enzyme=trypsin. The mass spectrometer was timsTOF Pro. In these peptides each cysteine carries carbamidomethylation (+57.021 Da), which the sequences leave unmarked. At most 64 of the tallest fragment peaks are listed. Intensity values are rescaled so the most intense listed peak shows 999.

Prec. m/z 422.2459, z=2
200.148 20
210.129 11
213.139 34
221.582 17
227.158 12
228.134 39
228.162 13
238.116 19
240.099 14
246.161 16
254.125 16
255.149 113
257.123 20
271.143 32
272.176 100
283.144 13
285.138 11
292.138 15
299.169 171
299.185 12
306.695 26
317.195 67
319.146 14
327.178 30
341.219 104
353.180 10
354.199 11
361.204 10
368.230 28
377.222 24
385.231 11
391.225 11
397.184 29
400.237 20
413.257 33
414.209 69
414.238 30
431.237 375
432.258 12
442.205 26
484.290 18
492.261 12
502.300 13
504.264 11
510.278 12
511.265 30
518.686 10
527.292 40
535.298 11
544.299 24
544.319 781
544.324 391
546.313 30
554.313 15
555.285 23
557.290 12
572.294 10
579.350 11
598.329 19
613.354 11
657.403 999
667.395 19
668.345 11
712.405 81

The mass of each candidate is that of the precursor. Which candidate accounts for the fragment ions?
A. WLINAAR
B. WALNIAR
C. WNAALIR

A
How many b and y ions match? 8 for A, 3 for B and 1 for C.

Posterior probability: 99%
Explained peaks: {"246.161": "y2+ +AR", "317.195": "y3+ +A", "431.237": "y4+ +N", "544.319": "y5+ +I", "657.403": "y6+ +L", "413.257": "b3+ +WLI", "527.292": "b4+ +N", "598.329": "b5+ +A", "299.185": "y3-H2O+", "414.209": "y4-NH3+", "510.278": "b4-NH3+", "272.176": "a2+", "228.134": "internal-IN", "257.123": "internal-NAA", "299.169": "internal-INA", "341.219": "internal-LIN"}